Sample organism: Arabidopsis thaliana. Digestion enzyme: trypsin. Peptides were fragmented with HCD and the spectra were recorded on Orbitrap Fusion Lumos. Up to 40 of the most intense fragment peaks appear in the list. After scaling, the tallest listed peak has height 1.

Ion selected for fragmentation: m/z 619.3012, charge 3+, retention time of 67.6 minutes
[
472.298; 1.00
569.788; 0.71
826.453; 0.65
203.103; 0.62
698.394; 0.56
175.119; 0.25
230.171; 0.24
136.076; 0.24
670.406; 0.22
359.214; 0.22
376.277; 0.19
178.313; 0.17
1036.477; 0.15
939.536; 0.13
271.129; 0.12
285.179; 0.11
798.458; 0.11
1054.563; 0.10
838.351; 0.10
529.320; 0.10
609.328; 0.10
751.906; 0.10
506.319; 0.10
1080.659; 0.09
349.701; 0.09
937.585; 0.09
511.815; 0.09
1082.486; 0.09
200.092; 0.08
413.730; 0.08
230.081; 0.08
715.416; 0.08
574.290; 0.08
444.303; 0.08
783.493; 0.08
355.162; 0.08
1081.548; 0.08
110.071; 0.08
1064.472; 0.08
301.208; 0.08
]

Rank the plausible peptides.
[TMT6plex]-ELPEQIDTSTYM[Oxidation]PS
Reliability: almost certain, 99%

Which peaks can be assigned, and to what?
y2: 203.103
b1: 359.214
b2: 472.298
b4: 698.394
b5: 826.453
b6: 939.536
b7: 1054.563
a2: 444.303
a5: 798.458
internal PEQ: 355.162
imm(Y): 136.076
intact tag: 230.171

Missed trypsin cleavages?
Zero.

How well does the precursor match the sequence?
Expected m/z 619.2993; deviation +3.1 ppm.